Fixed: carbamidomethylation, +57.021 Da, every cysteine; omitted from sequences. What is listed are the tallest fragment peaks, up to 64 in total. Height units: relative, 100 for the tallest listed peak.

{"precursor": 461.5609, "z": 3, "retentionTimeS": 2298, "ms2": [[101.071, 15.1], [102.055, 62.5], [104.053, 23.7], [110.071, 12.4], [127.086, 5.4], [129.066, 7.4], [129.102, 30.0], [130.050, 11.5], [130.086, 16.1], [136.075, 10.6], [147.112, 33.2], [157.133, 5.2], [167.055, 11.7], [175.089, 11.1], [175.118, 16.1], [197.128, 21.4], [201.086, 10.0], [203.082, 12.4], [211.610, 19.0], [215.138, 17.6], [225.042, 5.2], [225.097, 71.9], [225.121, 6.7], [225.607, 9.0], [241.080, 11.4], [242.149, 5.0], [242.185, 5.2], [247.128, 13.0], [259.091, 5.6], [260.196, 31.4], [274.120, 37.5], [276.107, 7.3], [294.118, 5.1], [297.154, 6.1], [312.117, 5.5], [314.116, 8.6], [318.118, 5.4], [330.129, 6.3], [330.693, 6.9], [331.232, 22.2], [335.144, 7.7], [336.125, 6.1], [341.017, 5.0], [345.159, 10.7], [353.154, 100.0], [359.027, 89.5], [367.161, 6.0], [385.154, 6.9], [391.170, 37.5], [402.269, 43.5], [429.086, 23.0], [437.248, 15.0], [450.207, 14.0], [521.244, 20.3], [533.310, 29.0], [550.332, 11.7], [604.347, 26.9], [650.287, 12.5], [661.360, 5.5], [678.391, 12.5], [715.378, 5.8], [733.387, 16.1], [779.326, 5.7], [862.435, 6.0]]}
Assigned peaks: 147.112 [y1 +K] | 260.196 [y2 +L] | 331.232 [y3 +A] | 402.269 [y4 +A] | 533.310 [y5 +M] | 604.347 [y6 +A] | 733.387 [y7 +E] | 862.435 [y8 +E] | 225.097 [b2 +SH] | 353.154 [b3 +Q] | 450.207 [b4 +P] | 225.607 [b4^2] | 521.244 [b5 +A] | 650.287 [b6 +E] | 779.326 [b7 +E] | 129.102 [y1-H2O] | 130.086 [y1-NH3] | 242.185 [y2-H2O] | 715.378 [y7-H2O] | 335.144 [b3-H2O] | 336.125 [b3-NH3] | 175.089 [internal AM-CO] | 201.086 [internal AE] | 203.082 [internal AM] | 241.080 [internal EE-H2O] | 259.091 [internal EE] | 274.120 [internal AMA] | 297.154 [internal QPA] | 312.117 [internal AEE-H2O] | 330.129 [internal AEE] | 345.159 [internal AMAA] | 101.071 [immonium Q] | 102.055 [immonium E] | 104.053 [immonium M] | 110.071 [immonium H]
Rank 1: SHQPAEEAMAALK
Certainty: 99%
PTMs: none
Formula: C58H95N17O20S
Mass error: -3.7 ppm
Explained intensity: 65%
Backbone bonds with an ion: 11 of 12
Measured neutral mass: 1381.661 Da
Residues whose order the peaks leave open: S1-H2

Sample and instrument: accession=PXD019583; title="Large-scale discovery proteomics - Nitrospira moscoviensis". Sample origin: Nitrospira moscoviensis. Recorded for this sample: run type: fraction series; strain: M-1; genome: NZ_CP011801.1; material: cells; medium: NOB mineral salts medium with nitrite; setting: membrane bioreactor, steady state; extract: soluble protein fraction, high pH reversed-phase fractionated; fraction: high pH fraction 3. Peptides were generated by digestion with trypsin. Data were collected on Q Exactive.